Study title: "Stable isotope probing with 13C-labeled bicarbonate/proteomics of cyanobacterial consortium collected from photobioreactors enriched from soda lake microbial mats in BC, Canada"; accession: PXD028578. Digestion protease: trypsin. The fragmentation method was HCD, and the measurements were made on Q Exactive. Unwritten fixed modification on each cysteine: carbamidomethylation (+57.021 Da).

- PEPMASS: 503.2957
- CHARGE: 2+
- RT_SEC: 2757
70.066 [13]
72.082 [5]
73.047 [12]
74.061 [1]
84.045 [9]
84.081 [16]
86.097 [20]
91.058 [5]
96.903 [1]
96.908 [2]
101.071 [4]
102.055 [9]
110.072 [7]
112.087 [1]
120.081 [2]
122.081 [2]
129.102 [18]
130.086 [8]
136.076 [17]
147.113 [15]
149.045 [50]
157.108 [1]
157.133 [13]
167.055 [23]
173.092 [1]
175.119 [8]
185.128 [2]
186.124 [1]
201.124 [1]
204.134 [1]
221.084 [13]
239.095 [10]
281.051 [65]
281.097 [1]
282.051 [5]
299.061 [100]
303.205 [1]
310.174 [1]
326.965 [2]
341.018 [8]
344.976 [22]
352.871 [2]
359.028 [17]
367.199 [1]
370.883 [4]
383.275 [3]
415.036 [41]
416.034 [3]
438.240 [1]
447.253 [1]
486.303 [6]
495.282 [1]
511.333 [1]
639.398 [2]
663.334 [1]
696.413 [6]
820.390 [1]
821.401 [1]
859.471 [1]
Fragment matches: 147.113 is y1 +K; 310.174 is y2 +Y; 367.199 is y3 +G; 383.275 is b3 +RLL; 511.333 is b4 +Q; 639.398 is b5 +Q; 696.413 is b6 +G; 859.471 is b7 +Y; 129.102 is y1-H2O; 130.086 is y1-NH3; 84.045 is imm. Q-NH3; 84.081 is imm. K-NH3; 86.097 is imm. L/I; 101.071 is imm. Q; 112.087 is imm. R-NH3; 136.076 is imm. Y
Leading candidate: RLLQQGYK
Reliability: probable, 90%
Also possible: none
Modifications: none
Order not shown by the fragments: R1-L3